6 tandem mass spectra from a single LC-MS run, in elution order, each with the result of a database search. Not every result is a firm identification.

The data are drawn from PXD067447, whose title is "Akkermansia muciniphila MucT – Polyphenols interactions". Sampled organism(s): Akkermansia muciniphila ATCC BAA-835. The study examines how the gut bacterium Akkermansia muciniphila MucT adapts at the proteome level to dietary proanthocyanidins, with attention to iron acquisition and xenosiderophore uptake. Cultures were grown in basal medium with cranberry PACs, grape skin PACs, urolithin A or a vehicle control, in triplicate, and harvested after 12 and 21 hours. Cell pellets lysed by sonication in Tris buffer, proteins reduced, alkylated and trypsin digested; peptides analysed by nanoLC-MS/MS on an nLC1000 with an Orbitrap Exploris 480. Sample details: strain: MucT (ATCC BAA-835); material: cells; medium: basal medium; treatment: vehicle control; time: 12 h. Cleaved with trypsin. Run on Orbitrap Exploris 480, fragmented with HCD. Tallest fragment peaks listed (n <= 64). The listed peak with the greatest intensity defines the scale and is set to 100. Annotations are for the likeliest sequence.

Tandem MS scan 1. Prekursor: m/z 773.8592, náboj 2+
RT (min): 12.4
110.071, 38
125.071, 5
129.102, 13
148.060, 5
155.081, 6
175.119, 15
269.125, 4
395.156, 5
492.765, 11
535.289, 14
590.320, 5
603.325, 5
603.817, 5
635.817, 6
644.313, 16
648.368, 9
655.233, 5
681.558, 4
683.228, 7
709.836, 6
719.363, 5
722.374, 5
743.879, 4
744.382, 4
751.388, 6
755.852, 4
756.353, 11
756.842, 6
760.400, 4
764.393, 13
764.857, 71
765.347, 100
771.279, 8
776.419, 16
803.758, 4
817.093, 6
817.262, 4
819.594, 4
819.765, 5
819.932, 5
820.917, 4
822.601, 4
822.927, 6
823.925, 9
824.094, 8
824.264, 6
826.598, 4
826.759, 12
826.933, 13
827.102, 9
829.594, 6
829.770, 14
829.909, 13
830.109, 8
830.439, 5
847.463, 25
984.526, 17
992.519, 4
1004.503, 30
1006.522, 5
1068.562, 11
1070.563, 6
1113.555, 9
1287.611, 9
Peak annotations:
175.119 → y1 +R
535.289 → y5
648.368 → y6 +L
776.419 → y7 +Q
847.463 → y8 +A
984.526 → y9 +H
492.765 → y9++
1113.555 → y10 +E
1287.611 → y11 +C(pam)
644.313 → y11++
709.836 → y12++ +M
771.279 → b6
830.439 → y8-NH3
683.228 → b5-NH3
764.857 → precursor-H2O++
765.347 → precursor-NH3++
110.071 → Imm-H
Assignment: QMC(pam)EHAQLSSSVR
Confidence: 90%

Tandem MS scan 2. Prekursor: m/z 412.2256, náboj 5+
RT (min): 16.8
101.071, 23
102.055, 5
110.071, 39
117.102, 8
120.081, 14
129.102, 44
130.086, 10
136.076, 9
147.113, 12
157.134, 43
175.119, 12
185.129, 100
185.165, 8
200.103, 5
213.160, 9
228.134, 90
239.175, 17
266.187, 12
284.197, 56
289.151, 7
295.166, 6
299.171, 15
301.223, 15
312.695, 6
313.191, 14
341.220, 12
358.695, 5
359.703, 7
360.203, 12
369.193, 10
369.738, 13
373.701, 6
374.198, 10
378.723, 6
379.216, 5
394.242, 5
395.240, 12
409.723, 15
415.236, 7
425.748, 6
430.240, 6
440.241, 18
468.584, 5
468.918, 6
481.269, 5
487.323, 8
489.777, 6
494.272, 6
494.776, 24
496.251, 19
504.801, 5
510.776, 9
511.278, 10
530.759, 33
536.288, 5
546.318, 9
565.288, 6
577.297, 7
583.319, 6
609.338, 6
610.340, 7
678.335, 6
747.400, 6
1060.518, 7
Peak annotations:
175.119 → y1 +R
440.241 → y4 +AGH
577.297 → y5 +H
289.151 → y5++
409.723 → y8++ +GAL
565.288 → y11++ +PT(-h2o)M
358.695 → b6++
415.236 → b7++ +L
494.272 → b14+++
110.071 → Imm-H
Assignment: KHDHVVLVPT(-h2o)MGALHAGHR
Confidence: 35%
Could also be: anything else, 65%

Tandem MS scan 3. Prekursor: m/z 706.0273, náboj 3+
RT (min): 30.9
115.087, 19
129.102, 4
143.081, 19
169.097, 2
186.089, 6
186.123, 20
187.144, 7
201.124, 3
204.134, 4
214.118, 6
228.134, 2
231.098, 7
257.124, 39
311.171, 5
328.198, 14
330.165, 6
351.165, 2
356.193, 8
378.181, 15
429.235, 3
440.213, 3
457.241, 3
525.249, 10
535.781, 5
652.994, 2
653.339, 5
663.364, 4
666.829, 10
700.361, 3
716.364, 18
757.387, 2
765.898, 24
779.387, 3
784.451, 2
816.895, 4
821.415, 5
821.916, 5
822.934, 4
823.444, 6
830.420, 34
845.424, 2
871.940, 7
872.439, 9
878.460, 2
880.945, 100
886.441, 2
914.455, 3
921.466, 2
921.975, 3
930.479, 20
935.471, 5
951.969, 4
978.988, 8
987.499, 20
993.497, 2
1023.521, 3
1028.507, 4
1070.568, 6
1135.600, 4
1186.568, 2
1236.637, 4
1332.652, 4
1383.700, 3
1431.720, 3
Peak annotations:
204.134 → y2 +GK
378.181 → y3 +C(pam)
525.249 → y4 +F
653.339 → y5 +K
914.455 → y8 +GGF
535.781 → y9++ +R
1332.652 → y11 +FD
666.829 → y11++
1431.720 → y12 +V
716.364 → y12++
765.898 → y13++ +V
830.420 → y14++ +E
880.945 → y15++ +T
930.479 → y16++ +V
987.499 → y17++ +N
143.081 → b2 +AA
257.124 → b3 +N
356.193 → b4 +V
457.241 → b5 +T
129.102 → y1-H2O
186.123 → y2-H2O
757.387 → y13-NH3++
821.415 → y14-H2O++
871.940 → y15-H2O++
921.466 → y16-H2O++
978.988 → y17-NH3++
440.213 → b5-NH3
1028.507 → b10-H2O
115.087 → a2
328.198 → a4
186.089 → int(AN)
201.124 → int(VT)
214.118 → int(NV)
231.098 → int(TE)
330.165 → int(VTE)
429.235 → int(VTEV)
821.916 → y14-H2O++ 13C
872.439 → y15-H2O++ 13C
921.975 → y16-H2O++ 13C
Assignment: AANVTEVVFDRGGFKFC(pam)GK
Confidence: 90%

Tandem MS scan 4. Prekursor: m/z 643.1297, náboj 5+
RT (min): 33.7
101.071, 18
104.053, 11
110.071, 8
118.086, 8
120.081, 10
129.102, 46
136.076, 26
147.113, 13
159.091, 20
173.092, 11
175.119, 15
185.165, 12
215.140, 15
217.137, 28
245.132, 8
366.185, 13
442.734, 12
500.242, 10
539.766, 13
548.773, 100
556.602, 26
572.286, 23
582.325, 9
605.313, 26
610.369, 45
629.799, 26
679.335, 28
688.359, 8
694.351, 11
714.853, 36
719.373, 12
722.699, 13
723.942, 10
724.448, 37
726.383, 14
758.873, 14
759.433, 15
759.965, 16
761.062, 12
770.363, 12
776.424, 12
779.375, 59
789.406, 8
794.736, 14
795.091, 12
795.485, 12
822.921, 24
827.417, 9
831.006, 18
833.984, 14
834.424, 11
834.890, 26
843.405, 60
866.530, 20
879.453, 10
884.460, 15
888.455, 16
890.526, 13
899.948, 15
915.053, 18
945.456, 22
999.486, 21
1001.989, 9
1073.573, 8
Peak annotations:
147.113 → y1 +K
822.921 → y14++
879.453 → y15++ +L
129.102 → y1-H2O
110.071 → Imm-H
120.081 → Imm-F
159.091 → Imm-W
Assignment: NAFLHFWDALPAALDSSLEEIEREGRPK
Confidence: 35%
Could also be: anything else, 65%

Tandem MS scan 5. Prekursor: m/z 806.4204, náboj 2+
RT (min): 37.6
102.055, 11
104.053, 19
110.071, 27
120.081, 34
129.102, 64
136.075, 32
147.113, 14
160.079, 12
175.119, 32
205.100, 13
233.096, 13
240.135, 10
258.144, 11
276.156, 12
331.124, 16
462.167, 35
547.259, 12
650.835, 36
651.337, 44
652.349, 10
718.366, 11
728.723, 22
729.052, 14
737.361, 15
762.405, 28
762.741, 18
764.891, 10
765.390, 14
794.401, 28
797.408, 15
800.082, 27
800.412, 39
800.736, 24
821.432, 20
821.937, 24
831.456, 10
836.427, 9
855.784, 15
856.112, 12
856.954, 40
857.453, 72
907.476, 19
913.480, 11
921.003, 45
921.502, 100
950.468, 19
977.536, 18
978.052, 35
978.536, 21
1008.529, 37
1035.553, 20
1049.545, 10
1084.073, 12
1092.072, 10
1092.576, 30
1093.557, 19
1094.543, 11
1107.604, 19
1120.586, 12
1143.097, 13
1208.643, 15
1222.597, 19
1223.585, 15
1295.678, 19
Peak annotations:
147.113 → y1 +K
276.156 → y2 +E
718.366 → b6
831.456 → b7 +L
978.536 → b8 +F
1093.557 → b9 +D
1222.597 → b10 +E
129.102 → y1-H2O
258.144 → y2-H2O
797.408 → precursor-NH3++
102.055 → Imm-E
120.081 → Imm-F
136.075 → Imm-Y
Assignment: RPYCVVLFDEIEK as its M+1 isotope
Confidence: 90%

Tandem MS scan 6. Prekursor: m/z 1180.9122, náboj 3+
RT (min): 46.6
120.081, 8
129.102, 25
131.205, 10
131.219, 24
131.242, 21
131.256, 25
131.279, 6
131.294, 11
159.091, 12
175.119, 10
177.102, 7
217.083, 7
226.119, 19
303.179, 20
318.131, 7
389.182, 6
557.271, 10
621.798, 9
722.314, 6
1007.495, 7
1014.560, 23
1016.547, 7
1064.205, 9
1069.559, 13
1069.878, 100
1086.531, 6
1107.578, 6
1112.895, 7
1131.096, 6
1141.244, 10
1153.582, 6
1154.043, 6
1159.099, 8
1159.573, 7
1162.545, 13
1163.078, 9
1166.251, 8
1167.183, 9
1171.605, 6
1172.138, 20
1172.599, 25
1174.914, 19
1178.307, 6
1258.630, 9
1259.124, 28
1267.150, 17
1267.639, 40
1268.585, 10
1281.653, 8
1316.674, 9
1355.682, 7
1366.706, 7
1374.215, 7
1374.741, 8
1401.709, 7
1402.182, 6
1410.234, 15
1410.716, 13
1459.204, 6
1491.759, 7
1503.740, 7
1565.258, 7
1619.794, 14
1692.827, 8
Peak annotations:
175.119 → y1 +R
303.179 → y2 +Q
557.271 → y8++
621.798 → y9++ +E
1162.545 → y19++
1267.639 → y21++ +PI
1366.706 → y23++ +VV
1410.234 → y24++ +S
1491.759 → y25++ +Y
1069.878 → y27+++ +PQ
1112.895 → y28+++ +E
722.314 → b6
1007.495 → b9 +SVV
1619.794 → b28++
1154.043 → y19-NH3++
1258.630 → y21-H2O++
1259.124 → y21-NH3++
1401.709 → y24-NH3++
1086.531 → b10-H2O
177.102 → a2
1174.914 → precursor-H2O+++
389.182 → int(PQY)
120.081 → Imm-F
159.091 → Imm-W
Assignment: GFEPQYSVVPIPGTSPAR(cit)WVEEFYRQSEQR
Confidence: 25%
Could also be: GFEPQYSVVPIPGTSPARWVEEFYRQ(deam)SEQR, 5%; anything else, 70%